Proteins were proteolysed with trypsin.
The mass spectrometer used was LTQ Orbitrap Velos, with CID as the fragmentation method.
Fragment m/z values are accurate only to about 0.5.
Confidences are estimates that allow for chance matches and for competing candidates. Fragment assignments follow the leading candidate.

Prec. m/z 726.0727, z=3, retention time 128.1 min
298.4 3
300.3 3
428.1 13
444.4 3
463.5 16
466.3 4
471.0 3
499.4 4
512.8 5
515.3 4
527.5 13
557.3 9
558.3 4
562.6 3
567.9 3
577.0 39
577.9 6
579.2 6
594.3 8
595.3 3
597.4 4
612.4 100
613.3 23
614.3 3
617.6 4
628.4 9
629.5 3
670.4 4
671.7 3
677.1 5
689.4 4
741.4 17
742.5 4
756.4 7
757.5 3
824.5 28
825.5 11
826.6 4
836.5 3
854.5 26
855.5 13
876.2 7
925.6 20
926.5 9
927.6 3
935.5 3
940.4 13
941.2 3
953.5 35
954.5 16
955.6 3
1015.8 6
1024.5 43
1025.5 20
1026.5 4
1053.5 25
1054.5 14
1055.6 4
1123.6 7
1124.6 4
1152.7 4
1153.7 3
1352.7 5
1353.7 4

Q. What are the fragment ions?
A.
428.1,y4
515.3,y5
824.5,y8
953.5,y9
1024.5,y10
512.8,y10++
1123.6,y11
562.6,y11++
876.2,y17++
940.4,y18++
628.4,b6
741.4,b7
854.5,b8
925.6,b9
463.5,b9++
1053.5,b10
527.5,b10++
1152.7,b11
577.0,b11++
1352.7,b13
677.1,b13++
1015.8,b20++
594.3,y6-H2O
935.5,y9-H2O
836.5,b8-H2O
612.4,y6 or b12++
629.5,b6 isotope
742.5,b7 isotope
825.5,y8 isotope
855.5,b8 isotope
926.5,b9 isotope
954.5,y9 isotope
1025.5,y10 isotope
1054.5,b10 isotope
1124.6,y11 isotope
1153.7,b11 isotope
1353.7,b13 isotope

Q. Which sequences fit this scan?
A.
1. (ac)-AAIKDSLLAQVAEVLPSSGHK (99%)

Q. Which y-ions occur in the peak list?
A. y4, y5, y8, y9, y10, y11, y17 and y18.

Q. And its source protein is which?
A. L-lactate dehydrogenase (Ldh, Q95028), residues 2 to 22 (other genes whose proteins hold it: 1).

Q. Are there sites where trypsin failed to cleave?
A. 1, namely after K4.